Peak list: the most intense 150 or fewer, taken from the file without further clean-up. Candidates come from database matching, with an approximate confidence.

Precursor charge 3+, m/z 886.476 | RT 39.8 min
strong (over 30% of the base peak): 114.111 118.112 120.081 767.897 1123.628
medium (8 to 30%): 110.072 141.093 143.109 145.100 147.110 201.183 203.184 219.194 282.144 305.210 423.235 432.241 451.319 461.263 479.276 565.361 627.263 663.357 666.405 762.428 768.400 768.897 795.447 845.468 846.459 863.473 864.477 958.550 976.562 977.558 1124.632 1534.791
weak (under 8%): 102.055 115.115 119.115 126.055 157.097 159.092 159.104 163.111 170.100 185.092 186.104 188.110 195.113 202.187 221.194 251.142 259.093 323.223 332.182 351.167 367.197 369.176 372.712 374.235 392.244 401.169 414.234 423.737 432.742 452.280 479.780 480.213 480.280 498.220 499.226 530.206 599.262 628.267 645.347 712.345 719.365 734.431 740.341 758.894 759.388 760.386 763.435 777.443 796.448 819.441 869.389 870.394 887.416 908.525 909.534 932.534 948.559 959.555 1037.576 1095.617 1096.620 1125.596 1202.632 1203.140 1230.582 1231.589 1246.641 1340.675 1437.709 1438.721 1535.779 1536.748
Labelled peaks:
m/z 451.319: y1
m/z 565.361: y2
m/z 666.405: y3
m/z 795.447: y4
m/z 908.525: y5
m/z 1037.576: y6
m/z 1340.675: y9
m/z 1437.709: y10
m/z 719.365: y10 2+
m/z 1534.791: y11
m/z 767.897: y11 2+
m/z 392.244: b1
m/z 479.276: b2
m/z 663.357: b4
m/z 762.428: b5
m/z 863.473: b6
m/z 976.562: b7
m/z 1123.628: b8
m/z 777.443: y4-H2O
m/z 758.894: y11-H2O 2+
m/z 759.388: y11-NH3 2+
m/z 461.263: b2-H2O
m/z 645.347: b4-H2O
m/z 845.468: b6-H2O
m/z 958.550: b7-H2O
m/z 734.431: a5
m/z 948.559: a7
m/z 157.097: int SP-CO
m/z 185.092: int SP
m/z 195.113: int PP
m/z 259.093: int EE
m/z 282.144: int PPS
m/z 369.176: int PPSS
m/z 498.220: int PPSSE
m/z 530.206: int PSSEE
m/z 627.263: int PPSSEE
m/z 102.055: immonium E
m/z 305.210: cleaved tag
m/z 114.111: reporter ion
m/z 115.115: reporter ion
m/z 118.112: reporter ion
m/z 119.115: reporter ion
m/z 480.280: b2 iso1
m/z 499.226: int PPSSE iso1
m/z 628.267: int PPSSEE iso1
m/z 763.435: b5 iso1
m/z 768.400: y11 2+ iso1
m/z 768.897: y11 2+ iso2
m/z 796.448: y4 iso1
m/z 864.477: b6 iso1
m/z 909.534: y5 iso1
m/z 959.555: b7-H2O iso1
m/z 977.558: b7 iso1
m/z 1124.632: b8 iso1
m/z 1438.721: y10 iso1
Best hit: [iTRAQ8plex]-SSPSVTLFPPSSEELETNK[iTRAQ8plex] [0.99]
PTMs: an iTRAQ 8-plex tag on the N-terminus and an iTRAQ 8-plex tag on K19
Molecular formula: C103[13C]14H189N27[15N]2O40
Monoisotopic mass: 2656.4057 Da
Explained intensity: 69%
Backbone bonds with an ion: 15 of 18
Neutral mass: 2656.406 Da
Stretches of unproven order: P3-S4, S11-E13

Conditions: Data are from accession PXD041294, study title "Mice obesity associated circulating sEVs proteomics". The sample: organism: Mus musculus; strain: C57BL/6; material: circulating small extracellular vesicles from blood; extract: ultracentrifugation-purified small extracellular vesicles, tryptic peptides; diet: control diet and high fat diet samples mixed (iTRAQ). Proteolysis: trypsin. The instrument in this experiment was Q Exactive.